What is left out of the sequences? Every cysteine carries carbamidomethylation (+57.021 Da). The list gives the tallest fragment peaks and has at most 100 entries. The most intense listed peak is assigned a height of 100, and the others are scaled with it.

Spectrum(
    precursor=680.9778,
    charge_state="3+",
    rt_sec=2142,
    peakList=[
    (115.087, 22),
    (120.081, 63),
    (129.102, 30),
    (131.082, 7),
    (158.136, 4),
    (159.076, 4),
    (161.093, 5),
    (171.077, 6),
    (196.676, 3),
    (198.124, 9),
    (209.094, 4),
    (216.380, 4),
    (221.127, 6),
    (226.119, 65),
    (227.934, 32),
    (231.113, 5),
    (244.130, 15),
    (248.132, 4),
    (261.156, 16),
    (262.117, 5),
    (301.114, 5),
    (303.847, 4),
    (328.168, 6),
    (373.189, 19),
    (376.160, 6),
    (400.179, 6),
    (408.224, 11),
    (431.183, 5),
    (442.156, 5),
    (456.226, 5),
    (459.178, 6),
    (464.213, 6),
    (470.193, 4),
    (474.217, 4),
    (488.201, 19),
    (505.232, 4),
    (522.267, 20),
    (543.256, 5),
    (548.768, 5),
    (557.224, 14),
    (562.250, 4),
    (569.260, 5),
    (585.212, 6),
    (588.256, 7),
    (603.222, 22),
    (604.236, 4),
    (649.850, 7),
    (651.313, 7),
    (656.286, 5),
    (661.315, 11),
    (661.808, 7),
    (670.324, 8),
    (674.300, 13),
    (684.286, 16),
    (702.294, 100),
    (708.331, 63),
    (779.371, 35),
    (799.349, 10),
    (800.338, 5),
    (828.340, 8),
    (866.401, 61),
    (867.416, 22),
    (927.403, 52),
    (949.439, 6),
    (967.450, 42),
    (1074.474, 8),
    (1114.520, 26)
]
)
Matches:
* DKEDDVPQFTSAGENFNK, 99%
Calculated monoisotopic mass: 2039.9072 Da
Precursor error: +2.1 ppm
Bonds covered: 14 of 17
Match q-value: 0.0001
Protein: Cytosol aminopeptidase (LAP3, G5APR2)
Protein positions: 44-61
Protein's organism: Heterocephalus glaber
Precursor neutral mass: 2039.912 Da
Peaks accounted for:
- F immonium, 120.081
- y1-H2O, 129.102
- y2 2+, 131.082
- internal SA, 159.076
- b2-H2O, 226.119
- b2, 244.130
- y2, 261.156
- internal NF, 262.117
- internal GEN, 301.114
- internal PQF, 373.189
- internal NFN, 376.160
- b7 2+, 400.179
- y3, 408.224
- b8 2+, 464.213
- b4-H2O, 470.193
- b4, 488.201
- y4, 522.267
- b5-H2O, 585.212
- b10 2+, 588.256
- b5, 603.222
- y5, 651.313
- y12-H2O 2+, 661.315
- y12-NH3 2+, 661.808
- y12 2+, 670.324
- a6, 674.300
- b6-H2O, 684.286
- b6, 702.294
- y6, 708.331
- y7, 779.371
- b7, 799.349
- y8, 866.401
- b8, 927.403
- y9-H2O, 949.439
- y9, 967.450
- b9, 1074.474
- y10, 1114.520

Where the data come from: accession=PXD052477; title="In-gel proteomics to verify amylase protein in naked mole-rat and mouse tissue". The study covers Mus musculus and Heterocephalus glaber. Conditions of this sample: extract: in-gel tryptic digest. Digestion protease: trypsin. Acquisition: HCD on Orbitrap Exploris 480.